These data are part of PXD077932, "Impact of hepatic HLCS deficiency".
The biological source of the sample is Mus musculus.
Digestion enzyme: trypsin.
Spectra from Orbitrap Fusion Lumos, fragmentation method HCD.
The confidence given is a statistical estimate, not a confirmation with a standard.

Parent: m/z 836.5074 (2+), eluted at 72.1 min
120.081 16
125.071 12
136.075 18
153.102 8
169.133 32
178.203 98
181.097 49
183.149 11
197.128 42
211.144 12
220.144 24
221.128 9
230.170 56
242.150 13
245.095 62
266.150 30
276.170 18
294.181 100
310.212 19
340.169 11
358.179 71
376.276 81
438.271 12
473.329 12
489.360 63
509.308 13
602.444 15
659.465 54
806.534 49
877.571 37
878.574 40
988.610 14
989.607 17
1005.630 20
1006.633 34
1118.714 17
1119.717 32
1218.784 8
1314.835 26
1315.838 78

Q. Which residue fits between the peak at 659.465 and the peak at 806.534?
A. Between the peaks lies a gap of 147.069, matching phenylalanine (F), for which the residue mass is 147.068.

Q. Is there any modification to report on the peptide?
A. Yes. The peptide carries the following: oxidation on M1 and a TMT 6/10/11-plex tag on K13.

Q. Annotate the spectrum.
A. imm. F at 120.081; internal PV-CO at 169.133; b2-CH4SO at 181.097; internal PI-CO at 183.149; internal PV at 197.128; internal PI at 211.144; whole tag at 230.170; internal IQ at 242.150; b2 at 245.095; b3-CH4SO at 294.181; internal IPV at 310.212; b3-H2O at 340.169; b3 at 358.179; y1 at 376.276; internal PVIQ at 438.271; y2 at 489.360; internal PVIQA at 509.308; y3 at 602.444; y4 at 659.465; y5 at 806.534; y6 at 877.571; y6 13C at 878.574; y7-NH3 at 988.610; y7 at 1005.630; y8 at 1118.714; y10 at 1314.835

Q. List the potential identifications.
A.
- M(+15.99)PIPVIQAFGILK(+229.16) [probable]

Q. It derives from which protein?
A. Fumarate hydratase, mitochondrial (Fh, P97807), residues 85 to 97.

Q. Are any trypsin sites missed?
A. No missed cleavages.

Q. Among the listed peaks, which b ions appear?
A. b2 and b3.